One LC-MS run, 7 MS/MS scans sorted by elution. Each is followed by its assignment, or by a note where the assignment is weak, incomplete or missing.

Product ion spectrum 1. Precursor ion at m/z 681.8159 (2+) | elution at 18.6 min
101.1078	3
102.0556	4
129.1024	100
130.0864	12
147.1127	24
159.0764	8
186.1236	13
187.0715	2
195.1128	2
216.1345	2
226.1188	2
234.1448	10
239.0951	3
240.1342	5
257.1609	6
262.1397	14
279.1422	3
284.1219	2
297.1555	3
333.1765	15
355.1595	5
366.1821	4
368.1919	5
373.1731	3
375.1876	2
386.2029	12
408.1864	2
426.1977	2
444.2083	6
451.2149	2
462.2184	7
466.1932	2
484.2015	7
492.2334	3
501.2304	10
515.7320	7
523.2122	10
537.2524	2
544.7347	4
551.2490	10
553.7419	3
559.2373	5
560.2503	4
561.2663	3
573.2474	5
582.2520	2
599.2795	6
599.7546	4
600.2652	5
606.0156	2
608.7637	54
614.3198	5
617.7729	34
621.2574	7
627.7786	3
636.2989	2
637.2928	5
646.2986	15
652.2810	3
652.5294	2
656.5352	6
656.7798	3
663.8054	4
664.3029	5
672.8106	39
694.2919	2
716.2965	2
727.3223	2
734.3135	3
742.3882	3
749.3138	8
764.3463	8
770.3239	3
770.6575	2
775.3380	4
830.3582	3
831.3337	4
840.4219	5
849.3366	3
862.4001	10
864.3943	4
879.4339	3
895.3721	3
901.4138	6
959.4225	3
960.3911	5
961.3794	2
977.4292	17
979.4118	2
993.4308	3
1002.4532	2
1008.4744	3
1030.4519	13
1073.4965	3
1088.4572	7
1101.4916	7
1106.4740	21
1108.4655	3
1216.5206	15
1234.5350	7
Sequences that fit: {"AGKEDIQHEADK plus a sodium ion in place of a proton (+21.982 Da), site not determined": "90%"}
Observed mass: 1361.617 Da
Peak assignments: 101.1078 -> Imm-K, 102.0556 -> Imm-E, 129.1024 -> y1-H2O, 130.0864 -> y1-NH3, 147.1127 -> y1, 159.0764 -> internal AD-CO, 186.1236 -> internal GK, 187.0715 -> internal AD, 240.1342 -> b3-NH3, 257.1609 -> b3, 262.1397 -> y2, 333.1765 -> y3, 368.1919 -> b4-H2O, 386.2029 -> b4, 444.2083 -> y4-H2O, 451.2149 -> b8 2+, 462.2184 -> y4, 515.7320 -> b9 2+, 523.2122 -> b5, 544.7347 -> y9-H2O 2+, 551.2490 -> b10 2+, 553.7419 -> y9 2+, 582.2520 -> y5-NH3, 599.2795 -> y5, 599.7546 -> b11-H2O 2+, 608.7637 -> b11 2+, 636.2989 -> b6, 637.2928 -> y11-H2O 2+, 646.2986 -> y11 2+, 672.8106 -> parent-H2O 2+, 840.4219 -> y7, 901.4138 -> b8, 959.4225 -> y8-H2O, 977.4292 -> y8, 1030.4519 -> b9, 1073.4965 -> a10, 1088.4572 -> y9-H2O, 1101.4916 -> b10, 1106.4740 -> y9, 1216.5206 -> b11

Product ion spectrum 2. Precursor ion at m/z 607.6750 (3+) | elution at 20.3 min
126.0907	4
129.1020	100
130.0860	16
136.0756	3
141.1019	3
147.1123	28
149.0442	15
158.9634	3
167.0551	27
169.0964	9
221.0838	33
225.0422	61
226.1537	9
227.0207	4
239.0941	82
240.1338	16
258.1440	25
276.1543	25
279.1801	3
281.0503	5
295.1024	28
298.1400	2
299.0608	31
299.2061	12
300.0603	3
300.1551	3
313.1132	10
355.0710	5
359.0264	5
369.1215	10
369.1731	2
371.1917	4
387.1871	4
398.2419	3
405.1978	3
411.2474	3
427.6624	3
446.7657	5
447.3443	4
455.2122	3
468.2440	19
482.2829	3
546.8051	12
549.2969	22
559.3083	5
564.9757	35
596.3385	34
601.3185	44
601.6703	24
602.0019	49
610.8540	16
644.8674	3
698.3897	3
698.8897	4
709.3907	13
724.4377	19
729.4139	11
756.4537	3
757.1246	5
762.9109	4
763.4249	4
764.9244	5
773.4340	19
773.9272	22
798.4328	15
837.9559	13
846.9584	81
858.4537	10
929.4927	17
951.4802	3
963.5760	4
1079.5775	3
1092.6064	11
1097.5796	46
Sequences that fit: {"KPAEK[+42.0106]KPAAEKPVEEK": "85%"}
Modified residues: acetylation on K5
Observed mass: 1820.003 Da
Peak assignments: 126.0907 -> Imm-K(ac)-NH3, 129.1020 -> y1-H2O, 130.0860 -> y1-NH3, 141.1019 -> internal PA-CO, 147.1123 -> y1, 169.0964 -> internal PA, 226.1537 -> b2, 240.1338 -> internal PAA, 258.1440 -> y2-H2O, 276.1543 -> y2, 279.1801 -> b3-H2O, 298.1400 -> internal PAE, 299.2061 -> internal K[+42.0106]K, 300.1551 -> internal EK[+42.0106], 369.1731 -> internal PAAE, 371.1917 -> internal AEK[+42.0106], 387.1871 -> y3-H2O, 405.1978 -> y3, 411.2474 -> b7 2+, 446.7657 -> b8 2+, 455.2122 -> internal PVEE, 468.2440 -> internal PAEK[+42.0106], 482.2829 -> b9 2+, 546.8051 -> b10 2+, 549.2969 -> y10 2+, 564.9757 -> y15 3+, 596.3385 -> b5, 601.3185 -> y5, 601.6703 -> parent-H2O 3+, 602.0019 -> parent-NH3 3+, 610.8540 -> b11 2+, 698.3897 -> y12 2+, 698.8897 -> y12 2+ iso1, 724.4377 -> b6, 729.4139 -> y6, 762.9109 -> y13 2+, 764.9244 -> b14-NH3 2+, 773.4340 -> b14 2+, 798.4328 -> y14 2+, 837.9559 -> b15 2+, 846.9584 -> y15 2+, 858.4537 -> y7, 929.4927 -> y8, 1079.5775 -> y10-H2O, 1092.6064 -> b10, 1097.5796 -> y10

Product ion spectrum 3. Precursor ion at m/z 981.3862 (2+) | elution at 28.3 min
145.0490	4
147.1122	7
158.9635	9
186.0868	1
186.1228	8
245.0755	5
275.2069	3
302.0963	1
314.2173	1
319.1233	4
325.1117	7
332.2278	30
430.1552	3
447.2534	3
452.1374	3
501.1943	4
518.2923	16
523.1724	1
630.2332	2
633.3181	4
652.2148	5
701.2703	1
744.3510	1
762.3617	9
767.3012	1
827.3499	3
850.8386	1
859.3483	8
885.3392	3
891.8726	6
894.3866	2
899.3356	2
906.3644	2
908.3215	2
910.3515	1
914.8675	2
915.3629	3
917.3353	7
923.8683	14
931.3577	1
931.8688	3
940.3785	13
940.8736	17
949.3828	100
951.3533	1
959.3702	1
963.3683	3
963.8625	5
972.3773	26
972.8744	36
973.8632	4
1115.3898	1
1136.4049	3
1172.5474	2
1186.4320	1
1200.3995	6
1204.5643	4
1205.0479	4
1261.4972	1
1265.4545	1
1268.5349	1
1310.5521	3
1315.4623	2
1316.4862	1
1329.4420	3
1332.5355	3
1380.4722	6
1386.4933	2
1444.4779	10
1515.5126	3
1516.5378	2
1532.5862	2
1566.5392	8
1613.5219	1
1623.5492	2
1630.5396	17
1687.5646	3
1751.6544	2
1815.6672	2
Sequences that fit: no reliable match
Observed mass: 1960.758 Da

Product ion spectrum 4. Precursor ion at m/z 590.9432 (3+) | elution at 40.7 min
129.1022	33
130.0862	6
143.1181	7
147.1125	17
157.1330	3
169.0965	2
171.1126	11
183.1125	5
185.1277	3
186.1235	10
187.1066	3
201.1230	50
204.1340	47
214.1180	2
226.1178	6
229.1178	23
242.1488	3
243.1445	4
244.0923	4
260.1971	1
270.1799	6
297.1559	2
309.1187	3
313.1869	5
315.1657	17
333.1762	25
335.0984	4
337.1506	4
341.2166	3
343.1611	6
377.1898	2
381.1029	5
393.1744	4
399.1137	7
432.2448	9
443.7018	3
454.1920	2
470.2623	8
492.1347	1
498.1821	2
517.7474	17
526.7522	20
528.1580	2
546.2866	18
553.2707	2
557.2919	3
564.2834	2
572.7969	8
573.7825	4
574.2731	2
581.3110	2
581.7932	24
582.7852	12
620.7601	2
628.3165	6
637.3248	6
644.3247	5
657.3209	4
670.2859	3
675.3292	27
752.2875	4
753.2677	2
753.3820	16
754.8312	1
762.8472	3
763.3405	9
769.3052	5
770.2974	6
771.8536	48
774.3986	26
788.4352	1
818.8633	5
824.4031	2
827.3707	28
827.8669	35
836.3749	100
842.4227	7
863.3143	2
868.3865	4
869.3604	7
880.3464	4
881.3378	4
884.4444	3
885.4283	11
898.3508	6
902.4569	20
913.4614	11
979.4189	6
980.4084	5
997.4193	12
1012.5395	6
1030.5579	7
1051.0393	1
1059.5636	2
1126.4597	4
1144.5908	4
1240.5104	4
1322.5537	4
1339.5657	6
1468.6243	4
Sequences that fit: {"VEN[-17.0265]GDENKQVENVEGK": "50%"}
Observed mass: 1769.808 Da
Peak assignments: 129.1022 -> y1-H2O, 130.0862 -> y1-NH3, 147.1125 -> y1, 186.1235 -> y2-H2O, 187.1066 -> y2-NH3, 201.1230 -> a2, 204.1340 -> y2, 214.1180 -> internal NV, 229.1178 -> b2, 243.1445 -> internal NK, 244.0923 -> internal EN, 315.1657 -> y3-H2O, 333.1762 -> y3, 343.1611 -> internal VEN, 399.1137 -> internal EN[-17.0265]GD, 432.2448 -> y4, 498.1821 -> b5, 546.2866 -> y5, 564.2834 -> y10-NH3 2+, 572.7969 -> y10 2+, 628.3165 -> y11-H2O 2+, 637.3248 -> y11 2+, 657.3209 -> y6-H2O, 670.2859 -> b12 2+, 675.3292 -> y6, 762.8472 -> y14-H2O 2+, 763.3405 -> y14-NH3 2+, 771.8536 -> y14 2+, 774.3986 -> y7, 827.3707 -> y15-H2O 2+, 827.8669 -> y15-NH3 2+, 836.3749 -> y15 2+, 869.3604 -> b8, 884.4444 -> y8-H2O, 885.4283 -> y8-NH3, 902.4569 -> y8, 979.4189 -> b9-H2O, 997.4193 -> b9, 1012.5395 -> y9-H2O, 1030.5579 -> y9, 1144.5908 -> y10, 1322.5537 -> b12-NH3, 1339.5657 -> b12

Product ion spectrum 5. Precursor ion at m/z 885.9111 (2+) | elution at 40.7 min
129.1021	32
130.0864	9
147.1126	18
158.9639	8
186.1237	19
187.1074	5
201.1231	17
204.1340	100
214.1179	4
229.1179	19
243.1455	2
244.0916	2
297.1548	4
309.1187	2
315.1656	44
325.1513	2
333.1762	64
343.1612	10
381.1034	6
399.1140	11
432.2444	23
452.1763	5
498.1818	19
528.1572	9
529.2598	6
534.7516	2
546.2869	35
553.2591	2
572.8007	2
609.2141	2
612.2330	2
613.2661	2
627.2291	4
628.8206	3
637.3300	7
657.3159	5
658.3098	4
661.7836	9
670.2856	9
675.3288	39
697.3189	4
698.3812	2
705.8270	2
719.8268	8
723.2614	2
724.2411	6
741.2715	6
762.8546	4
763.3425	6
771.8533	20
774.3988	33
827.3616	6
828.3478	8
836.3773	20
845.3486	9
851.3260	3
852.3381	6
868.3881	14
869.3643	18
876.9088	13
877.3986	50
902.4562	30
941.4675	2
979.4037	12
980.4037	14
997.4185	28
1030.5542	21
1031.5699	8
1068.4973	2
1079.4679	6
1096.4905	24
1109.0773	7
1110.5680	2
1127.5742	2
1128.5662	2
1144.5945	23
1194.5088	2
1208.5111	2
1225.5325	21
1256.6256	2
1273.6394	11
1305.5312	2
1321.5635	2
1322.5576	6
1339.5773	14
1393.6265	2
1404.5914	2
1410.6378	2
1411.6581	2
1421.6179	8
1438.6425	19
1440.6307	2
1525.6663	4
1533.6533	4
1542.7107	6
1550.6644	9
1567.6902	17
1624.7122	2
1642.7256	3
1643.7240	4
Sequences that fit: no peptide assigned
Observed mass: 1769.808 Da

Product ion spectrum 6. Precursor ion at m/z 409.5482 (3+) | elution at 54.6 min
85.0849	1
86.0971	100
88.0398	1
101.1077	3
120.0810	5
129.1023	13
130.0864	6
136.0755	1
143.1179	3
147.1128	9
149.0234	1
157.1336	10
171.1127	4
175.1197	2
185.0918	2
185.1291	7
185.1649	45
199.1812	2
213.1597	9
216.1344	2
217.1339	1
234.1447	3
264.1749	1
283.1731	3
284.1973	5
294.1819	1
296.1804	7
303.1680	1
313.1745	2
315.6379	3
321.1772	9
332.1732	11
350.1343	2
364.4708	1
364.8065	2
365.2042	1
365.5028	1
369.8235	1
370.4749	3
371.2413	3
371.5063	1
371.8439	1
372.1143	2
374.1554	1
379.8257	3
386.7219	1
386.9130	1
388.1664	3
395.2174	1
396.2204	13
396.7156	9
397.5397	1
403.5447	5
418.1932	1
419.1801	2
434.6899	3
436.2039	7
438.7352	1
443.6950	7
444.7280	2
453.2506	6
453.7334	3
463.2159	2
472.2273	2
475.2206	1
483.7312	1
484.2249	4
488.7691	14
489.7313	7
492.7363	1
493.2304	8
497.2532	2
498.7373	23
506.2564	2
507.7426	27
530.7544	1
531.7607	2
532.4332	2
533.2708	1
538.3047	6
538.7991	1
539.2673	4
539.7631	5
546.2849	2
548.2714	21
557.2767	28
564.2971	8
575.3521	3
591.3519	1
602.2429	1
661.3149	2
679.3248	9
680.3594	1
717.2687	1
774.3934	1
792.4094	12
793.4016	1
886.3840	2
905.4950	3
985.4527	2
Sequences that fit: unknown
Observed mass: 1225.623 Da

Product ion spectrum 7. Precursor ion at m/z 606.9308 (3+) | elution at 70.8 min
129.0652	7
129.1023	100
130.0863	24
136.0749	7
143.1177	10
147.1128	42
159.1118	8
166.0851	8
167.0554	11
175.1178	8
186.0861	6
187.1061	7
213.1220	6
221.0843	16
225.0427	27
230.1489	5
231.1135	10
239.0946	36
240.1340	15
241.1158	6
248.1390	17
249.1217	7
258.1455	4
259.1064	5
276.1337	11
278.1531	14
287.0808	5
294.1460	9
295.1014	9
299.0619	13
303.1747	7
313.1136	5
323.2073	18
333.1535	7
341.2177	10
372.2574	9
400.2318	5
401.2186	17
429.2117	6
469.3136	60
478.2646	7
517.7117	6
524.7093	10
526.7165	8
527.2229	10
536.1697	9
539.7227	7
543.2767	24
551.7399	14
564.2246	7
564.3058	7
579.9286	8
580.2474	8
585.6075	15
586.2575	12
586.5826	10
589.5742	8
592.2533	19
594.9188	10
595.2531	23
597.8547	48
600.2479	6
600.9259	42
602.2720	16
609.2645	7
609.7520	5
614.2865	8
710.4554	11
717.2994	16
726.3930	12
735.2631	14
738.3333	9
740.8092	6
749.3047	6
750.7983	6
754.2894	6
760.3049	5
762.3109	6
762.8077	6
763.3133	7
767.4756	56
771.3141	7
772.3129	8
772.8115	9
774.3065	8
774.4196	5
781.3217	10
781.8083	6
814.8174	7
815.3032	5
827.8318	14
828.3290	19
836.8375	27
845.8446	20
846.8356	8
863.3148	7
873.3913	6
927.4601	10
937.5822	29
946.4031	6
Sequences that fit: {"KEQTDDGVSVEDTVMK and a calcium ion in place of two protons (+37.947 Da), position not fixed by the fragments": "90%"}
Observed mass: 1817.771 Da
Peak assignments: 129.1023 -> y1-H2O, 130.0863 -> y1-NH3, 147.1128 -> y1, 230.1489 -> a2, 240.1340 -> b2-H2O, 241.1158 -> b2-NH3, 258.1455 -> b2, 278.1531 -> y2, 478.2646 -> y4, 551.7399 -> y10 2+, 586.2575 -> b11-NH3 2+, 600.2479 -> y11-H2O 2+, 600.9259 -> parent-H2O 3+, 602.2720 -> b5, 609.2645 -> y11 2+, 717.2994 -> b6, 762.3109 -> b14-H2O 2+, 762.8077 -> b14-NH3 2+, 763.3133 -> b14-NH3 2+ iso1, 771.3141 -> b14 2+, 772.3129 -> y14-H2O 2+, 772.8115 -> y14-NH3 2+, 781.3217 -> y14 2+, 827.8318 -> b15-H2O 2+, 828.3290 -> b15-NH3 2+, 836.8375 -> b15 2+, 845.8446 -> y15 2+, 873.3913 -> b8, 946.4031 -> y8

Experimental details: Derived from Arabidopsis thaliana. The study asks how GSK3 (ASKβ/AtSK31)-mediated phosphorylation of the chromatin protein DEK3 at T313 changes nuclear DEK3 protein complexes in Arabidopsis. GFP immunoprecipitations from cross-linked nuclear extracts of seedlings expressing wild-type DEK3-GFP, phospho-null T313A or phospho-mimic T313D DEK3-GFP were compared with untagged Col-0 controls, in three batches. Digest: trypsin. Note that the data were acquired on Q Exactive with HCD fragmentation.